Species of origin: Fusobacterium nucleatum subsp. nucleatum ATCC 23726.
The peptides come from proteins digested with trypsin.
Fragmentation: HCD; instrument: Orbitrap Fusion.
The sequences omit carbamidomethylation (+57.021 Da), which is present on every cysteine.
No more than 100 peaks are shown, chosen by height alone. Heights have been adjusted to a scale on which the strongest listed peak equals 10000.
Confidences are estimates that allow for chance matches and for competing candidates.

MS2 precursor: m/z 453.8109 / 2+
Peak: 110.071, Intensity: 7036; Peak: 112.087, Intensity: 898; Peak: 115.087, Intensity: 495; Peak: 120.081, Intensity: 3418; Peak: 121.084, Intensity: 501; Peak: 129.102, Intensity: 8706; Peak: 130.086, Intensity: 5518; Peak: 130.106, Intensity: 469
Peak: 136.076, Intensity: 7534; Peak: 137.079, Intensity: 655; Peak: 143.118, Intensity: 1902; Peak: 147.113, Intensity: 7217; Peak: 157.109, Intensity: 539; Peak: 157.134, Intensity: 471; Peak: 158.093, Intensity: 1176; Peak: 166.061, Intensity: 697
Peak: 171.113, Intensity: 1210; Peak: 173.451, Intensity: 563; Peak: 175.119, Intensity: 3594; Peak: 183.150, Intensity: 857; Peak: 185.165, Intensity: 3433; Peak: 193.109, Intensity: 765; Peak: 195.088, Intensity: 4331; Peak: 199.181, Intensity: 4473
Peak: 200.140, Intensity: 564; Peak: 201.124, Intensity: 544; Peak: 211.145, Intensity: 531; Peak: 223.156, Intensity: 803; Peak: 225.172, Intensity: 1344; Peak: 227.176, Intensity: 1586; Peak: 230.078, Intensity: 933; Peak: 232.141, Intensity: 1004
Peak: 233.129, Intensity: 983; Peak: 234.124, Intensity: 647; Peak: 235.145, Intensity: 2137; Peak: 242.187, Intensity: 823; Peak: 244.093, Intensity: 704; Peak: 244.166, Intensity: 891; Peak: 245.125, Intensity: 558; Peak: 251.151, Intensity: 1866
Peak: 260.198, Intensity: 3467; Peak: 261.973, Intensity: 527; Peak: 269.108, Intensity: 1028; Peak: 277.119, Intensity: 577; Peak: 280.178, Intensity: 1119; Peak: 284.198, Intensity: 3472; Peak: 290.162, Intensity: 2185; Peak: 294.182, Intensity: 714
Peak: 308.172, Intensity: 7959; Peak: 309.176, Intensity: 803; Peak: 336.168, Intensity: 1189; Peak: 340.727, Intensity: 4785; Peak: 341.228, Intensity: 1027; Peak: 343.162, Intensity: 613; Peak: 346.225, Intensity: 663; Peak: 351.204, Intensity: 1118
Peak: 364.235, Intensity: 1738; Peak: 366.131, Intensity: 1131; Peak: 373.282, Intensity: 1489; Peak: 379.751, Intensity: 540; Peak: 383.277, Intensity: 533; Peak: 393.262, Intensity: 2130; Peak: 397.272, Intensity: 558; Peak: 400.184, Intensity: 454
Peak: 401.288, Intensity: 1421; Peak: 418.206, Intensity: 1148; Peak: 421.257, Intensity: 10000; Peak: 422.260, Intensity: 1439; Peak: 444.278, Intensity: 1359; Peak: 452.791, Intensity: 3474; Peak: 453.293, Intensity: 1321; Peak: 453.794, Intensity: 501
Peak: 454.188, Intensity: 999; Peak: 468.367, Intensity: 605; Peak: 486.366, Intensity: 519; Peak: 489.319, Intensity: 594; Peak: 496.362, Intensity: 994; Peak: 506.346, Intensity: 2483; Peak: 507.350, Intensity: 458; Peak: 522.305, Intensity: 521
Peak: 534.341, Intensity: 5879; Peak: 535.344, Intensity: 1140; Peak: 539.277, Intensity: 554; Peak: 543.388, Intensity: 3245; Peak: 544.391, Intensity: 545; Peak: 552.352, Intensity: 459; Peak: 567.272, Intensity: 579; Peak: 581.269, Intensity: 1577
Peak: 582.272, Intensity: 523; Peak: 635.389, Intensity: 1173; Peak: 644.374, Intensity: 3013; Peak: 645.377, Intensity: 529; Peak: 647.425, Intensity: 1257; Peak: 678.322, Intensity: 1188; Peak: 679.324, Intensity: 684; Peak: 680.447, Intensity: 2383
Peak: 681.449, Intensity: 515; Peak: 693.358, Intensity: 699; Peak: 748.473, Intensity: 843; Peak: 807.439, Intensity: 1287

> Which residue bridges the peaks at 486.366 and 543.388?
Gap 57.022: glycine (G), residue mass 57.021.

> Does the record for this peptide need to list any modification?
No, there is none to report.

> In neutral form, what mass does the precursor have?
With 1.00728 as the proton mass, (m/z − 1.00728) × 2 = 905.607 Da.

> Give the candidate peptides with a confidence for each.
ILHGILLK
ID confidence: 0.99

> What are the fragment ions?
m/z 110.071: Imm-H
m/z 129.102: y1-18
m/z 130.086: y1-17
m/z 130.106: y1-18 isotope
m/z 147.113: y1
m/z 199.181: a2
m/z 227.176: b2
m/z 242.187: y2-18
m/z 260.198: y2
m/z 284.198: internal-GIL
m/z 308.172: internal-LHG
m/z 309.176: internal-LHG isotope
m/z 340.727: y6^2+
m/z 341.228: y6^2+ isotope
m/z 346.225: b3-18
m/z 364.235: b3
m/z 373.282: y3
m/z 393.262: a4
m/z 397.272: y7^2+
m/z 421.257: b4
m/z 422.260: b4 isotope
m/z 486.366: y4
m/z 506.346: a5
m/z 507.350: a5 isotope
m/z 534.341: b5
m/z 535.344: b5 isotope
m/z 543.388: y5
m/z 544.391: y5 isotope
m/z 647.425: b6
m/z 680.447: y6
m/z 681.449: y6 isotope
Apparently also in the isolation window: RILIFSR [z=2] - y1 175.119, b3 383.277, b4 496.362, y4 522.305, y5 635.389, y6 748.473